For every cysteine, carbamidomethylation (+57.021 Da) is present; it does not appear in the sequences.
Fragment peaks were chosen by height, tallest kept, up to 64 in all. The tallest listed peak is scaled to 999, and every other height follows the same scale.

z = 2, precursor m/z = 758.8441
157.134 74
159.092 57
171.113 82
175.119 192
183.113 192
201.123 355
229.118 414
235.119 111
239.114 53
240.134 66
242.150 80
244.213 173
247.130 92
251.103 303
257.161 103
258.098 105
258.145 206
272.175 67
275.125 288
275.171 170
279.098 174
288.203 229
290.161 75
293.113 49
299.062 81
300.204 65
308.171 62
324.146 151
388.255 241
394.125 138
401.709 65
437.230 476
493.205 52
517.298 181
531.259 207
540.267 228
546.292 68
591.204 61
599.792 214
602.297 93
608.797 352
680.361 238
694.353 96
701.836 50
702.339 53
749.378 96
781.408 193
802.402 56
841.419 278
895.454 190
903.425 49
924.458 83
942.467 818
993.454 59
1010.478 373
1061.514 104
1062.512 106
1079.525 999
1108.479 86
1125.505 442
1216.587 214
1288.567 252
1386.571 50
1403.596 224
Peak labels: 275.171 y2, 388.255 y3, 517.298 y4, 680.361 y5, 781.408 y6, 895.454 y7, 1010.478 y8, 1125.505 y9, 1288.567 y10, 1403.596 y11, 229.118 b2, 257.161 y2-H2O, 258.145 y2-NH3, 993.454 y8-NH3, 1108.479 y9-NH3, 1386.571 y11-NH3, 201.123 a2, 394.125 internal DYD
Matches:
#1 LDYDDNTYELQK, probability 99%
Formula: C66H97N15O26
Calculated mass: 1515.6729 Da
Intensity explained: 34%
Protein match: Hsc70-interacting protein, putative (EHI_158050, C4M2C4)
Order taken from the database: Q11-K12

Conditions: The sample analysed here came from Entamoeba histolytica HM-1:IMSS. Sample details: strain: HM-1:IMSS; material: trophozoites; genotype: HA-EhRacM overexpression; treatment: DSP crosslinking; medium: BIS medium; extract: anti-HA co-immunoprecipitation eluate. Proteins were subjected to digestion with trypsin. For these measurements the instrument was Orbitrap Fusion Lumos.